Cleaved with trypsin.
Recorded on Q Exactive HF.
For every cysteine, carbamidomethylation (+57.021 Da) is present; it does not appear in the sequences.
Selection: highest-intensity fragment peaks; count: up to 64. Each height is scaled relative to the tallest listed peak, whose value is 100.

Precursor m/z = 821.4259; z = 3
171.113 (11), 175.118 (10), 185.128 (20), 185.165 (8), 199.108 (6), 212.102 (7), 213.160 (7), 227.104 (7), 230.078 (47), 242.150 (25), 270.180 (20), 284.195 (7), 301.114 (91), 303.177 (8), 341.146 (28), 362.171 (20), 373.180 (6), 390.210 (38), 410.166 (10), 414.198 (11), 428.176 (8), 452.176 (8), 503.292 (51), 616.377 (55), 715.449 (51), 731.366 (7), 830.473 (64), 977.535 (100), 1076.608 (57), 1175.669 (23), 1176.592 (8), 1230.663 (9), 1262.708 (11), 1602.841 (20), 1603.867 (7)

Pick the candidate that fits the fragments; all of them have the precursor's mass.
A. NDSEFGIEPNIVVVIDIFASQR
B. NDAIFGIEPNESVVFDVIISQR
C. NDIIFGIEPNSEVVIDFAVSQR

NDAIFGIEPNESVVFDVIISQR, choice B. Per candidate, the matched b and y ions number 4 for A, 16 for B and 4 for C.

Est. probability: 99%
Peak labels: 175.118 -> y1, 303.177 -> y2, 390.210 -> y3, 503.292 -> y4, 616.377 -> y5, 715.449 -> y6, 830.473 -> y7, 977.535 -> y8, 1076.608 -> y9, 1175.669 -> y10, 1262.708 -> y11, 1602.841 -> y14, 230.078 -> b2, 301.114 -> b3, 414.198 -> b4, 731.366 -> b7, 373.180 -> y3-NH3, 171.113 -> internal-GI, 185.128 -> internal-AI, 185.165 -> internal-VI-CO, 199.108 -> internal-EP-CO, 212.102 -> internal-PN, 213.160 -> internal-VI, 227.104 -> internal-EP, 341.146 -> internal-EPN, 362.171 -> internal-VFD, 428.176 -> internal-PNES